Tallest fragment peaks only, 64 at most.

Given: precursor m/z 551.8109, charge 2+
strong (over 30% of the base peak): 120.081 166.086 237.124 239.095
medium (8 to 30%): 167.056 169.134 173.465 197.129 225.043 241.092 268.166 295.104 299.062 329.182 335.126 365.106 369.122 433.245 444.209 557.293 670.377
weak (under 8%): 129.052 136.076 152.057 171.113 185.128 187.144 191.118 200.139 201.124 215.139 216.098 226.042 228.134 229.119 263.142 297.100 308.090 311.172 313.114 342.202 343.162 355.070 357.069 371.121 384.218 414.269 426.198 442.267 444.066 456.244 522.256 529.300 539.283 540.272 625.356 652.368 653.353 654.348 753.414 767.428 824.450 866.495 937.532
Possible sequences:
* ITNIDIPVAF	99%
Modified residues: none
Chemical formula: C52H83N11O15
Error: +0.2 ppm
Matched intensity: 52%
Backbone bonds with an ion: 8 of 9
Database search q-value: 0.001
Precursor neutral mass: 1101.607 Da
Order not shown by the fragments: I1-T2
Peak labels:
120.081 → immonium F
166.086 → y1+
171.113 → int. VA
187.144 → a2+
197.129 → b2-H2O+
200.139 → int. NI-CO
201.124 → int. ID-CO
215.139 → b2+
216.098 → int. TN
228.134 → int. NI
229.119 → int. ID
237.124 → y2+
268.166 → int. PVA
311.172 → b3-H2O+
329.182 → b3+
342.202 → int. IDI
343.162 → int. NID
414.269 → a4+
433.245 → y4+
442.267 → b4+
444.209 → int. TNID
456.244 → int. NIDI
529.300 → a5+
539.283 → b5-H2O+
540.272 → b5-NH3+
557.293 → b5+
652.368 → b6-H2O+
653.353 → b6-NH3+
670.377 → b6+
767.428 → b7+
866.495 → b8+
937.532 → b9+

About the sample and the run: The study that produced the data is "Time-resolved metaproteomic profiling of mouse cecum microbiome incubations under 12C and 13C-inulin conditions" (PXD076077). Protein digestion was performed with trypsin. Instrument: Orbitrap Fusion, HCD.